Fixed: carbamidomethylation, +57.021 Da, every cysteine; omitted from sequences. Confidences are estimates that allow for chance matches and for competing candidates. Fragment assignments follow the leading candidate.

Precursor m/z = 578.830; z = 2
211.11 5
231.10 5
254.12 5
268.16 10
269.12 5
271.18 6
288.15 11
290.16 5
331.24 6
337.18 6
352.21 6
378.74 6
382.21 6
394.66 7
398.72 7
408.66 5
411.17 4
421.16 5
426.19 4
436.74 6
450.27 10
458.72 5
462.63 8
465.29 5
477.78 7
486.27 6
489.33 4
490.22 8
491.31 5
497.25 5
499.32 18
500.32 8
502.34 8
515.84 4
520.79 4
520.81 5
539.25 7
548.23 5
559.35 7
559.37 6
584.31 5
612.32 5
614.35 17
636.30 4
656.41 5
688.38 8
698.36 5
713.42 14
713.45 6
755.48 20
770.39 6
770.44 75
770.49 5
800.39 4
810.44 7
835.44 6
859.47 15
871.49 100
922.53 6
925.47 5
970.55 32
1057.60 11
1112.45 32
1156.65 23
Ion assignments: y9 = 871.49, y8 = 770.44, y10 = 970.55, y5 = 499.32, y6 = 614.35, y7 = 713.42, y11 = 1057.60, int. SVT = 288.15, b3-H2O = 268.16, y11-NH3++ = 520.79
ID: VSVTGVDPAIAK
Estimated confidence: 99%
Modified residues: none | Molecular formula: C51H89N13O17 | Matched intensity: 44% | Organism: Caulobacter vibrioides | Peptide ends: one end was not made by the enzyme

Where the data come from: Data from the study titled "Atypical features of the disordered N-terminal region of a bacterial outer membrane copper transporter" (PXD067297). Derived from Caulobacter vibrioides NA1000. Recorded for this sample: strain: NA1000; medium: PYE. Proteins were subjected to digestion with trypsin. Instrument: timsTOF Pro.